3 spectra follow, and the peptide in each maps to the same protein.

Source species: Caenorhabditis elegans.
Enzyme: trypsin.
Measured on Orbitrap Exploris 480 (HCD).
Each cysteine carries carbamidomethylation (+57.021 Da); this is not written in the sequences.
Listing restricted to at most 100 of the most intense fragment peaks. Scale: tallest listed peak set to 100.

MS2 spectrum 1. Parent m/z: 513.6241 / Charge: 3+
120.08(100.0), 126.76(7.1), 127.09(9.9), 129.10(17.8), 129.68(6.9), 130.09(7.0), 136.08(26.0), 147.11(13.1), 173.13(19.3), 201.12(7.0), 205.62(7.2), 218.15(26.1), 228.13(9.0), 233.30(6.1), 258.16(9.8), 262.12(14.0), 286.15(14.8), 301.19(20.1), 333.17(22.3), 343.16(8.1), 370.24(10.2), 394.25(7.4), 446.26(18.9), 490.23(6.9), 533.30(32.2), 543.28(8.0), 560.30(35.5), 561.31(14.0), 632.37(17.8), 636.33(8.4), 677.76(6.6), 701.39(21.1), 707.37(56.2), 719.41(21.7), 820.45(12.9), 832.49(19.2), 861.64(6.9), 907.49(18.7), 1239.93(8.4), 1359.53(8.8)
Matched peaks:
120.08: b2-H2O 2+
129.10: y1-H2O
130.09: y1-NH3
136.08: Y immonium
147.11: y1
201.12: y2-NH3
218.15: y2
228.13: internal NL
262.12: internal FN
333.17: y3
343.16: internal NLD
370.24: b3
446.26: y4
490.23: internal FNLD
533.30: b4
543.28: y5-NH3
560.30: y5
632.37: b5
701.39: b6-H2O
707.37: y6
719.41: b6
820.45: y7
832.49: b7
907.49: y8
Suggested sequence: KQLYVSLFNLDAK
Match confidence: 0.99

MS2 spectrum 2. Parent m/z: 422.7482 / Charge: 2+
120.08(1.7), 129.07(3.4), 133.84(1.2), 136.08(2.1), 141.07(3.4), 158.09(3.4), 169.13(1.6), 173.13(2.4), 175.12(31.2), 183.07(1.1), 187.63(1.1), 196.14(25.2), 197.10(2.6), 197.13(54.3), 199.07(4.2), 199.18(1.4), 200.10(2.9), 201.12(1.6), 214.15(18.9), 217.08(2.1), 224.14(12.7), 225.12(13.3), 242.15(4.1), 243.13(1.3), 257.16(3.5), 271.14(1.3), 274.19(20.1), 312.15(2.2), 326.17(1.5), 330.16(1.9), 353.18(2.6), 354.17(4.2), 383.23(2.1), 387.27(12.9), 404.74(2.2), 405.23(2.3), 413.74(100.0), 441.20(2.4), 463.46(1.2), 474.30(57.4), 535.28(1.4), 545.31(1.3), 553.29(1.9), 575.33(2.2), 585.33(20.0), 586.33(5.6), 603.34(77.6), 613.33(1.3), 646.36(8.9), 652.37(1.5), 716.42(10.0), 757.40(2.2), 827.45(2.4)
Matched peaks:
158.09: y1-NH3
173.13: internal SL-CO
175.12: y1
199.07: internal ES-H2O
201.12: internal SL
214.15: a2
217.08: internal ES
224.14: b2-H2O
225.12: b2-NH3
242.15: b2
243.13: internal LE
257.16: y2-NH3
274.19: y2
312.15: internal LES-H2O
330.16: internal LES
353.18: b3-H2O
354.17: b3-NH3
387.27: y3
413.74: parent-H2O 2+
441.20: b4-NH3
474.30: y4
553.29: b5-H2O
585.33: y5-H2O
603.34: y5
652.37: b6-H2O
716.42: y6
Suggested sequence: QLESLVR
Match confidence: 0.99

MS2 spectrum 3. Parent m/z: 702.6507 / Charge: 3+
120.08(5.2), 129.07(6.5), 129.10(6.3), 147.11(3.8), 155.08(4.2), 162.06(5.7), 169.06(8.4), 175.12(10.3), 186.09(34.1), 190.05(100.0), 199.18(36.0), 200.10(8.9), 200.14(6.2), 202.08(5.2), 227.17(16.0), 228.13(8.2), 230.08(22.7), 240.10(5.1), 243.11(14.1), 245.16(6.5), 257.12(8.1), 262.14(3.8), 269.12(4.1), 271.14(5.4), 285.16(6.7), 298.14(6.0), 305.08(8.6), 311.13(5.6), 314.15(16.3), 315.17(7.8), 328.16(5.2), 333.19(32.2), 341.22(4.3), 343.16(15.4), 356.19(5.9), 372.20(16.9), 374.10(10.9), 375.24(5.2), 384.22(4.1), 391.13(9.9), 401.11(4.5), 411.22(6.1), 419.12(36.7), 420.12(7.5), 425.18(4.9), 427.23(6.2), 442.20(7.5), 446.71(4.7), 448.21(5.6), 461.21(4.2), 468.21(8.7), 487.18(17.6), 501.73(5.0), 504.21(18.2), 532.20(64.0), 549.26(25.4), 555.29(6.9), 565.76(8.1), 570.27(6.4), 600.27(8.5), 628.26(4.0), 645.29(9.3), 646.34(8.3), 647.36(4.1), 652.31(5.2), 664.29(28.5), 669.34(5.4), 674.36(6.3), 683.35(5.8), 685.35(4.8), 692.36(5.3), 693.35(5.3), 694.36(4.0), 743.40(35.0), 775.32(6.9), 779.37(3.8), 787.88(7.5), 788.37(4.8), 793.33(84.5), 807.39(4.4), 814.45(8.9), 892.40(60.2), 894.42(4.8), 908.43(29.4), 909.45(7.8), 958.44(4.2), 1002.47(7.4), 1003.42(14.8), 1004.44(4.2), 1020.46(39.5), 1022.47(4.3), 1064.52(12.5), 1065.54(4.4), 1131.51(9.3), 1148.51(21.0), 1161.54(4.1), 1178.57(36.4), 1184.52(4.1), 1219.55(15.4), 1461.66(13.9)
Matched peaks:
162.06: a1
175.12: y1
186.09: internal GQ
190.05: b1
199.18: internal II-CO
200.10: internal QA
200.14: internal NI-CO
202.08: internal DN-CO
227.17: internal II
228.13: internal NI
230.08: internal DN
243.11: internal GGQ
257.12: internal QQ
305.08: b2
314.15: internal GGQA
328.16: internal QAQ
333.19: y3
341.22: internal NII
343.16: internal DNI
356.19: internal QQV
391.13: a3
401.11: b3-H2O
419.12: b3
427.23: internal AQQV
446.71: y8 2+
448.21: y4
501.73: y9-H2O 2+
504.21: a4
532.20: b4
549.26: y5
565.76: y10-H2O 2+
628.26: b5-NH3
645.29: b5
664.29: y6
775.32: y7-H2O
779.37: y15-NH3 2+
787.88: y15 2+
793.33: y7
892.40: y8
1003.42: y9-NH3
1020.46: y9
1148.51: y10
1219.55: y11
1461.66: y14
Suggested sequence: (ac)-M(ox)DNIIGGQAQQVEDTDGTR
Match confidence: 0.99

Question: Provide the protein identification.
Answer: DNA replication licensing factor mcm-6 (mcm-6, P34647).

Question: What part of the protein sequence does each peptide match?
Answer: MDNIIGGQAQQVEDTDGTR (1-19), KQLYVSLFNLDAK (107-119), QLESLVR (623-629).

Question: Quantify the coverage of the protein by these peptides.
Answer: covered=39; length=810 residues; coverage=5%